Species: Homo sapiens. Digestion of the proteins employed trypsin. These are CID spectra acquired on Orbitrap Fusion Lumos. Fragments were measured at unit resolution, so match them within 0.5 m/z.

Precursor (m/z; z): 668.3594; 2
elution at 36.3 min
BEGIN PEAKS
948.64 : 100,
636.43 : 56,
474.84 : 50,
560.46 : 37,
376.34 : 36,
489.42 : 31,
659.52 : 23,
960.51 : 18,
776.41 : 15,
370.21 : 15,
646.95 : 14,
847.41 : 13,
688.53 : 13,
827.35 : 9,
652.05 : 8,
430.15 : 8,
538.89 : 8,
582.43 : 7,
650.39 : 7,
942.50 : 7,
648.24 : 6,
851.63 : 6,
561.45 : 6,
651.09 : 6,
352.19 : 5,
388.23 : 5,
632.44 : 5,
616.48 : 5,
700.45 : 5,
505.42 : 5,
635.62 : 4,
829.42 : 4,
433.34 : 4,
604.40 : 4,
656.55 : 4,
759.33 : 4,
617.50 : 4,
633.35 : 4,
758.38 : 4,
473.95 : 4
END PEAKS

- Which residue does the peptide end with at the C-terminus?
  Lysine [K].

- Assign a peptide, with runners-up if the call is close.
  GDSQPYQALK(+229.16)
Probability: 99%

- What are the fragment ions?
  - y(1), 376.34
- y(2), 489.42
- y(3), 560.46
- y(4), 688.53
- y(5), 851.63
- y(6), 948.64
- y(6)++, 474.84
- y(7)++, 538.89
- y(8)++, 582.43
- b(4), 388.23
- b(6), 648.24
- b(7), 776.41
- b(8), 847.41
- b(9), 960.51
- b(4)-H2O, 370.21
- b(7)-H2O, 758.38
- b(7)-NH3, 759.33
- b(8)-H2O, 829.42
- b(9)-H2O, 942.50
- precursor-H2O++, 659.52
- y(3) isotope, 561.45

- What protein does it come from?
  WW domain-containing adapter protein with coiled-coil (WAC, Q9BTA9), residues 20 to 29.

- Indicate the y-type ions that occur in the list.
  y1, y2, y3, y4, y5, y6, y7 and y8.

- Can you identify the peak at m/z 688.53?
  At m/z 688.53: y(4), corresponding to the last 4 residues (QALK), charge 1+.